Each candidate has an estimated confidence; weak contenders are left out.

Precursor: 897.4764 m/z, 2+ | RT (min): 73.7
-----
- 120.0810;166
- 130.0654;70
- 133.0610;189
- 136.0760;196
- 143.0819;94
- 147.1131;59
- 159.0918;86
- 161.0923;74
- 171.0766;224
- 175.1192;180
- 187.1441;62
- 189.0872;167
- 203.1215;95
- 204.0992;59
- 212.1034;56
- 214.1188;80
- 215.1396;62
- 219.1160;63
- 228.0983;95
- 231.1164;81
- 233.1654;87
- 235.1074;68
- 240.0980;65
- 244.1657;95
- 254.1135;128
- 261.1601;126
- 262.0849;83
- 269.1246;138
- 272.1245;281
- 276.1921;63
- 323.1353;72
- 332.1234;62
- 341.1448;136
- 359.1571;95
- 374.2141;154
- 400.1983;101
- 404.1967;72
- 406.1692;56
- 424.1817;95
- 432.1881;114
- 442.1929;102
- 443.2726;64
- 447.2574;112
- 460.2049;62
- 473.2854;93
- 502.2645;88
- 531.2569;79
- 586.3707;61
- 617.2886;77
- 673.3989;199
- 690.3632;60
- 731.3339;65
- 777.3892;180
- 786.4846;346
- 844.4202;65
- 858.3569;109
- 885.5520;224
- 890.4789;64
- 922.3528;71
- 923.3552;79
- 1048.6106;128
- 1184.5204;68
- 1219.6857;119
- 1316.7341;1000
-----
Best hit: TSTSTPGNYVLSLVAQR 99%
PTMs: none; Chemical formula: C77H128N22O27; Calculated monoisotopic mass: 1792.9319 Da; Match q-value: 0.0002; From protein: Non-specific protein-tyrosine kinase (PTSG_10626, F2URW6); Position in protein: 37-53; Organism: Salpingoeca rosetta; Observed mass: 1792.938 Da
Fragment matches: 1316.7341 y12+ | 786.4846 y7+ | 272.1245 b3-H2O+ | 171.0766 b2-H2O+ | 885.5520 y8+ | 673.3989 y6+ | 136.0760 Y immonium | 175.1192 y1+ | 189.0872 b2+ | 374.2141 y3+ | 269.1246 int(PGN) | 1048.6106 y9+ | 1219.6857 y11+ | 432.1881 int(PGNY) | 359.1571 b4-H2O+ | 473.2854 y4+ | 531.2569 int(PGNYV) | 161.0923 a2+ | 460.2049 b5-H2O+ | 586.3707 y5+

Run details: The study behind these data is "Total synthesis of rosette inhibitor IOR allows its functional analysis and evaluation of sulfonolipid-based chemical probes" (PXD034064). The study examines the function and protein binding partners of the bacterial sulfonolipid IOR-1A, an inhibitor of rosette formation in the choanoflagellate Salpingoeca rosetta. Synthetic photoaffinity IOR probes were applied to live cells or lysates of S. rosetta and of the bacteria Algoriphagus machipongonensis and Echinicola pacifica. After UV crosslinking, probe-bound proteins were enriched and identified by chemical proteomics. Protease for the digest: trypsin.